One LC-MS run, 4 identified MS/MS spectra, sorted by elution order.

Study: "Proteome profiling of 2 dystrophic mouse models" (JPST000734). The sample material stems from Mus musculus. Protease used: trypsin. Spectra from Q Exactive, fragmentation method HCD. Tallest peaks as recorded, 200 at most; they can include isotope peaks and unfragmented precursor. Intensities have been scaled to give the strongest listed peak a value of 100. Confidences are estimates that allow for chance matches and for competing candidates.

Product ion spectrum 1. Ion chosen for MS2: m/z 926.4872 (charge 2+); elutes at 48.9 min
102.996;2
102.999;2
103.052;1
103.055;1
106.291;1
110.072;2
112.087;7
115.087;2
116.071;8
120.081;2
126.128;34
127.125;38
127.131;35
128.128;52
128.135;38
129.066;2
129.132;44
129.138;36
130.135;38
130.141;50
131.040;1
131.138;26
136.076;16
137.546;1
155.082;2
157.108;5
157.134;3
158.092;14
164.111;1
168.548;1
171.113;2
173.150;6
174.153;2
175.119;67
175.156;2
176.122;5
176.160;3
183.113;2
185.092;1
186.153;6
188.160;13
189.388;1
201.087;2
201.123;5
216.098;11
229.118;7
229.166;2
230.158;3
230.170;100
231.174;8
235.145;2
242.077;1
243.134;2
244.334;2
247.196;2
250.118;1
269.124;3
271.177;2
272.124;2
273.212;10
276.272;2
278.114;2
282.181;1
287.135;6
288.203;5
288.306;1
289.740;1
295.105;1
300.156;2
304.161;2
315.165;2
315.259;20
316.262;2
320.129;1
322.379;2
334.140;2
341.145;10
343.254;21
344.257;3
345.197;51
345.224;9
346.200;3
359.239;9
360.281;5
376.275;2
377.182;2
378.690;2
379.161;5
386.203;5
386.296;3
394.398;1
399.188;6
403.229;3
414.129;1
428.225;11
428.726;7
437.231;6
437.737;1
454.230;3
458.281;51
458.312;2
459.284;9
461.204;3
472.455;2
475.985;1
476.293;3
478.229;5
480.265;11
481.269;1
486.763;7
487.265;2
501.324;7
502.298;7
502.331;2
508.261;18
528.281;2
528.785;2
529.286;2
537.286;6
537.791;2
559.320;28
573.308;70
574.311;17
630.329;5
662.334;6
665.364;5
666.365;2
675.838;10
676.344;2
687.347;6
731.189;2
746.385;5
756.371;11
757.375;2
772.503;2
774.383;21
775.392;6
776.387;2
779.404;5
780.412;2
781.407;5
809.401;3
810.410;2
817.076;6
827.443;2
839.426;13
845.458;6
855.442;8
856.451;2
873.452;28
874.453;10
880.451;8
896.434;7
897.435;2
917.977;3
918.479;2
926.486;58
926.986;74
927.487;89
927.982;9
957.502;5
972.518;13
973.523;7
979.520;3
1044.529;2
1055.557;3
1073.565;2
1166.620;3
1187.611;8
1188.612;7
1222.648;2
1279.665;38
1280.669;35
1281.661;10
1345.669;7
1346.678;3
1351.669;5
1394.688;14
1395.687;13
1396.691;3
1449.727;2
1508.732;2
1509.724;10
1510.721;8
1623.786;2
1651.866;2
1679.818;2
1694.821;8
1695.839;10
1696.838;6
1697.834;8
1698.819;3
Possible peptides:
#1 [TMT6plex]-LDDGGSVVTNYVVER (0.99)
Molecular formula: C77[13C]4H131N20[15N]O28
Cleavages seen: 14 of 14
From protein: Titin (Ttn, A2ASS6)
Identified fragments:
112.087 → Imm-R-NH3
126.128 → reporter ion
127.125 → reporter ion
127.131 → reporter ion
128.128 → reporter ion
128.135 → reporter ion
129.132 → reporter ion
129.138 → reporter ion
130.135 → reporter ion
130.141 → reporter ion
131.138 → reporter ion
136.076 → Imm-Y
157.108 → y1-H2O
158.092 → y1-NH3
175.119 → y1
176.122 → y1 isotope
183.113 → VT-H2O internal
201.123 → VT internal
216.098 → TN internal
229.118 → VE internal
230.170 → intact tag
231.174 → intact tag isotope
250.118 → NY-CO internal
278.114 → NY internal
287.135 → y2-NH3
304.161 → y2
315.165 → VTN internal
315.259 → a1
316.262 → a1 isotope
343.254 → b1
344.257 → b1 isotope
377.182 → NYV internal
379.161 → TNY internal
386.203 → y3-NH3
403.229 → y3
458.281 → b2
459.284 → b2 isotope
478.229 → VTNY internal
502.298 → y4
573.308 → b3
574.311 → b3 isotope
630.329 → b4
665.364 → y5
666.365 → y5 isotope
687.347 → b5
746.385 → a6
756.371 → b6-H2O
757.375 → b6-H2O isotope
774.383 → b6
775.392 → b6 isotope
779.404 → y6
780.412 → y6 isotope
845.458 → a7
855.442 → b7-H2O
856.451 → b7-H2O isotope
873.452 → b7
874.453 → b7 isotope
880.451 → y7
917.977 → prec-NH3(2+)
918.479 → prec-NH3(2+) isotope
926.486 → prec(2+)
926.986 → prec(2+) isotope
927.487 → prec(2+) 2nd isotope
927.982 → prec(2+) 3rd isotope
972.518 → b8
973.523 → b8 isotope
979.520 → y8
1055.557 → b9-H2O
1073.565 → b9
1187.611 → b10
1188.612 → b10 isotope
1222.648 → y11
1279.665 → y12
1280.669 → y12 isotope
1394.688 → y13
1395.687 → y13 isotope
1396.691 → y13 2nd isotope
1509.724 → y14
1510.721 → y14 isotope

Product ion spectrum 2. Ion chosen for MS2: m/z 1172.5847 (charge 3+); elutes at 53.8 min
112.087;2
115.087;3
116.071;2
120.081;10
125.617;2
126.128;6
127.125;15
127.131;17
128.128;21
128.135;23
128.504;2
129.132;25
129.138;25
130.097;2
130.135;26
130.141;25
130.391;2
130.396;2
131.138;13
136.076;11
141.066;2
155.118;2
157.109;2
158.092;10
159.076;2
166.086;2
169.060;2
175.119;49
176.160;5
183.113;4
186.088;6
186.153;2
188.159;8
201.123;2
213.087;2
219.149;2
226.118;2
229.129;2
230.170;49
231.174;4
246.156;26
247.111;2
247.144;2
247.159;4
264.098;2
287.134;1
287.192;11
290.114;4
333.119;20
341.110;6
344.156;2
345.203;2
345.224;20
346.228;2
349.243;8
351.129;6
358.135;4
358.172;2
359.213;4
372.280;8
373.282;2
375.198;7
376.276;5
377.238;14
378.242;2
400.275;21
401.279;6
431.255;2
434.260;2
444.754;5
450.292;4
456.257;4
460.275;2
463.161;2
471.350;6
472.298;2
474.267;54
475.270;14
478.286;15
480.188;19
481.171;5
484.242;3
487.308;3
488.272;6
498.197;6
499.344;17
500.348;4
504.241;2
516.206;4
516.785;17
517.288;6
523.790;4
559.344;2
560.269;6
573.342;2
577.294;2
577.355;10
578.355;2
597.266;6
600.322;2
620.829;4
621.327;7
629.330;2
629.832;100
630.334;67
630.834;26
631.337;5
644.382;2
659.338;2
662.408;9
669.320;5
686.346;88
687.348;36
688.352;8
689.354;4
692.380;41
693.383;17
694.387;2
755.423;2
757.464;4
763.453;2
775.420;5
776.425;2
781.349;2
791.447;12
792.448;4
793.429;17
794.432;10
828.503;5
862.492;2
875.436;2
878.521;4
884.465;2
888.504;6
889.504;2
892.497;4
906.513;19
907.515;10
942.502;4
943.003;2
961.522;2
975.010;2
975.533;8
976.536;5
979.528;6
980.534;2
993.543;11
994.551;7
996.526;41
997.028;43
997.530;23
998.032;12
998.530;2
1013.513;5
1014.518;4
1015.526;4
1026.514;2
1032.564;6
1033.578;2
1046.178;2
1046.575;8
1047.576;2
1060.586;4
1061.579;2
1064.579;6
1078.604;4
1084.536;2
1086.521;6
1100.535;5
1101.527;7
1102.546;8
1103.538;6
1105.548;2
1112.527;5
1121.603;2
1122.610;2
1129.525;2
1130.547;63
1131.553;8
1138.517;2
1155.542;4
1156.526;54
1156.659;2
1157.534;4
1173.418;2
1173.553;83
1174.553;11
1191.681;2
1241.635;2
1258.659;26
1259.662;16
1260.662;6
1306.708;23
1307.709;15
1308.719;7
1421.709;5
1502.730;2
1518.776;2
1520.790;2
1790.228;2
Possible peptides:
#1 [TMT6plex]-FTVDTISAGQGDVM[Oxidation]VFVEDPEGNK[TMT6plex]EEAR with an M+1 precursor (0.99)
Molecular formula: C146[13C]8H242N36[15N]2O53S
Cleavages seen: 20 of 27
From protein: Filamin-B (Flnb, Q80X90)
Identified fragments:
112.087 → Imm-R-NH3
120.081 → Imm-F
126.128 → reporter ion
127.125 → reporter ion
127.131 → reporter ion
128.128 → reporter ion
128.135 → reporter ion
129.132 → reporter ion
129.138 → reporter ion
130.135 → reporter ion
130.141 → reporter ion
131.138 → reporter ion
157.109 → y1-H2O
158.092 → y1-NH3
175.119 → y1
229.129 → y2-NH3
230.170 → intact tag
231.174 → intact tag isotope
246.156 → y2
247.159 → y2 isotope
344.156 → SAGQ internal
349.243 → a1
358.135 → GQGD internal
358.172 → y3-NH3
375.198 → y3
377.238 → b1
378.242 → b1 isotope
431.255 → y5(2+)
450.292 → a2
460.275 → b2-H2O
478.286 → b2
488.272 → y6(2+)
504.241 → y4
516.785 → y7(2+)
517.288 → y7(2+) isotope
559.344 → b3-H2O
577.355 → b3
578.355 → b3 isotope
620.829 → y9-H2O(2+)
621.327 → y9-H2O(2+) isotope
629.832 → y9(2+)
630.334 → y9(2+) isotope
630.834 → y9(2+) 2nd isotope
631.337 → y9(2+) 3rd isotope
692.380 → b4
693.383 → b4 isotope
694.387 → b4 2nd isotope
755.423 → PEGNK[TMT6plex] internal
775.420 → b5-H2O
776.425 → b5-H2O isotope
793.429 → b5
794.432 → b5 isotope
878.521 → a6
884.465 → PEGNK[TMT6plex]E internal
888.504 → b6-H2O
889.504 → b6-H2O isotope
906.513 → b6
907.515 → b6 isotope
975.533 → y6
976.536 → y6 isotope
993.543 → b7
994.551 → b7 isotope
1032.564 → y7
1046.575 → b8-H2O
1047.576 → b8-H2O isotope
1064.579 → b8
1121.603 → b9
1122.610 → b9 isotope
1241.635 → y9-NH3
1258.659 → y9
1259.662 → y9 isotope
1260.662 → y9 2nd isotope
1421.709 → b12
1502.730 → y11
1520.790 → b13

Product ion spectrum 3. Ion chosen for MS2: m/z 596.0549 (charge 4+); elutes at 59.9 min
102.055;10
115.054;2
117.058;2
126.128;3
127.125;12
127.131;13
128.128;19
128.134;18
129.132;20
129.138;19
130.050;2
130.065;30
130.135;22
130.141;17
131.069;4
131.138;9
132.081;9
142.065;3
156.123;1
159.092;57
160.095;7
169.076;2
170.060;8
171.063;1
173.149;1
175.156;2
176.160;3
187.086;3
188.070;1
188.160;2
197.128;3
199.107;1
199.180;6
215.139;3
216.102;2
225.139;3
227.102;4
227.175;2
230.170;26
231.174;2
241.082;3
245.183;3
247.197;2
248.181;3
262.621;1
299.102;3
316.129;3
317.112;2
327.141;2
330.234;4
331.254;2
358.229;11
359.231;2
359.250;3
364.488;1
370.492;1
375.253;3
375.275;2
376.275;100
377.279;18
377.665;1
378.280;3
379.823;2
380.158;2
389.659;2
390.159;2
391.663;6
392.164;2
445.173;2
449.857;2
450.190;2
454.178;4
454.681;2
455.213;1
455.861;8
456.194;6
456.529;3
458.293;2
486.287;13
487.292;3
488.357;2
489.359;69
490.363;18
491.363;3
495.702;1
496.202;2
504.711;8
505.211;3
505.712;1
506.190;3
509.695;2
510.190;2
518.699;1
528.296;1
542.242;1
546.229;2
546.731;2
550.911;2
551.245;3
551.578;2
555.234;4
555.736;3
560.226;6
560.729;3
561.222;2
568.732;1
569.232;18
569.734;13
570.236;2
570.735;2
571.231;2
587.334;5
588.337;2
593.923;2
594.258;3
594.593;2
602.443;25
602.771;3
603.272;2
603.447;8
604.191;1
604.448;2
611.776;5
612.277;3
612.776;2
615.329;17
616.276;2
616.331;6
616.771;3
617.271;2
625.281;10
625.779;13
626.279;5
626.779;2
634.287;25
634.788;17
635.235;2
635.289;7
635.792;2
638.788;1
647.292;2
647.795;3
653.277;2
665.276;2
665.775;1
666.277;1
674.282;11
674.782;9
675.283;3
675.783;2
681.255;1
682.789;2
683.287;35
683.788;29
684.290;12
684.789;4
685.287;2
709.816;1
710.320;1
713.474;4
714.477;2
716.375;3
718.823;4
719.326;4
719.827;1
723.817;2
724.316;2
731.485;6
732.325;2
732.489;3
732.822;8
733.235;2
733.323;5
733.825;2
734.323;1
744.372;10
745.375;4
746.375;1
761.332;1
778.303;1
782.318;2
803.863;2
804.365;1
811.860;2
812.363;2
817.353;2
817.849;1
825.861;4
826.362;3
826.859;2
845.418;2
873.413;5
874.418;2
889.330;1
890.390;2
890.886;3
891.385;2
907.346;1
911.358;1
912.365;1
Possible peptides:
#1 [TMT6plex]-QQEEEPEIDVWELLK[TMT6plex], carrying a calcium ion in place of two protons (+37.947 Da) at an undetermined site (0.90)
From protein: Myosin-binding protein C, slow-type (Mybpc1, A0A571BEN1)
Identified fragments:
102.055 → Imm-E
126.128 → reporter ion
127.125 → reporter ion
127.131 → reporter ion
128.128 → reporter ion
128.134 → reporter ion
129.132 → reporter ion
129.138 → reporter ion
130.135 → reporter ion
130.141 → reporter ion
131.138 → reporter ion
159.092 → Imm-W
160.095 → Imm-W isotope
199.107 → EP-CO internal
199.180 → LL-CO internal
227.102 → EP internal
227.175 → LL internal
230.170 → intact tag
231.174 → intact tag isotope
245.183 → y2(2+)
316.129 → WE internal
330.234 → a1
358.229 → b1
359.231 → b1 isotope
359.250 → y1-NH3
376.275 → y1
377.279 → y1 isotope
378.280 → y1 2nd isotope
455.213 → PEID internal
458.293 → a2
486.287 → b2
487.292 → b2 isotope
489.359 → y2
490.363 → y2 isotope
491.363 → y2 2nd isotope
602.443 → y3
603.447 → y3 isotope
604.448 → y3 2nd isotope
625.281 → a3
653.277 → b3
713.474 → y4-H2O
714.477 → y4-H2O isotope
731.485 → y4
732.489 → y4 isotope
782.318 → b4
911.358 → b5
912.365 → b5 isotope

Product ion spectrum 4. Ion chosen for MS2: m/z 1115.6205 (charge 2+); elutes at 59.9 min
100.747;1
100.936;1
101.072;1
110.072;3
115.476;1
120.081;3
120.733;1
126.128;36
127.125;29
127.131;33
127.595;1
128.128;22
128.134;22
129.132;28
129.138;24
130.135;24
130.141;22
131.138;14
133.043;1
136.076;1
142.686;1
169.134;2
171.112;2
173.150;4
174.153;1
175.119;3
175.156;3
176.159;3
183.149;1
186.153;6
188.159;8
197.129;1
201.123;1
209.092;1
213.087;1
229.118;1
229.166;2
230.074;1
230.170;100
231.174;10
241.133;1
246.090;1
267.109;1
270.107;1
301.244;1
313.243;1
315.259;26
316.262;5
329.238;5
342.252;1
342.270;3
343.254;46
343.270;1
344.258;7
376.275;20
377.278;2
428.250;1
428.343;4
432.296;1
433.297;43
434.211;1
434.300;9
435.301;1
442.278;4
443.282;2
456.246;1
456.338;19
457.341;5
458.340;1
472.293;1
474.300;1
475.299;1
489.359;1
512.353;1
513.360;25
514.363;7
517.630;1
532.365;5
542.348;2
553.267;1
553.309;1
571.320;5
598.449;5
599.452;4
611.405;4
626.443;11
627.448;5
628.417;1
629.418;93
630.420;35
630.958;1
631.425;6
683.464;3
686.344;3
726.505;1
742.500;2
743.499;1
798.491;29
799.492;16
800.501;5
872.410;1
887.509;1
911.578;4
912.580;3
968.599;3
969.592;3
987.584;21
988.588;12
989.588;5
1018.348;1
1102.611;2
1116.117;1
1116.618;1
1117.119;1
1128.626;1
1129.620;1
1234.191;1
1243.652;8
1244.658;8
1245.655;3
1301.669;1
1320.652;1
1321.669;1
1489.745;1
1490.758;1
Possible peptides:
#1 [TMT6plex]-ILGLGDLGC[Carbamidomethyl]N[Deamidated]GMGIPVGK[TMT6plex] (0.90)
Molecular formula: C92[13C]8H170N22[15N]2O28S2
Cleavages seen: 15 of 17
From protein: NADP-dependent malic enzyme (Me1, P06801)
Identified fragments:
126.128 → reporter ion
127.125 → reporter ion
127.131 → reporter ion
128.128 → reporter ion
128.134 → reporter ion
129.132 → reporter ion
129.138 → reporter ion
130.135 → reporter ion
130.141 → reporter ion
131.138 → reporter ion
133.043 → Imm-C(cam)
169.134 → PV-CO internal
171.112 → LG internal
197.129 → PV internal
201.123 → DL-CO internal
229.118 → DL internal
230.170 → intact tag
231.174 → intact tag isotope
246.090 → GMG internal
315.259 → a1
316.262 → a1 isotope
343.254 → b1
344.258 → b1 isotope
376.275 → y1
377.278 → y1 isotope
428.343 → a2
433.297 → y2
434.300 → y2 isotope
435.301 → y2 2nd isotope
456.338 → b2
457.341 → b2 isotope
458.340 → b2 2nd isotope
513.360 → b3
514.363 → b3 isotope
532.365 → y3
598.449 → a4
599.452 → a4 isotope
611.405 → y4-H2O
626.443 → b4
627.448 → b4 isotope
629.418 → y4
630.420 → y4 isotope
631.425 → y4 2nd isotope
683.464 → b5
742.500 → y5
743.499 → y5 isotope
798.491 → b6
799.492 → b6 isotope
800.501 → b6 2nd isotope
911.578 → b7
912.580 → b7 isotope
968.599 → b8
987.584 → y8
988.588 → y8 isotope
989.588 → y8 2nd isotope
1102.611 → y9
1128.626 → b9
1129.620 → b9 isotope
1243.652 → b10
1244.658 → b10 isotope
1245.655 → b10 2nd isotope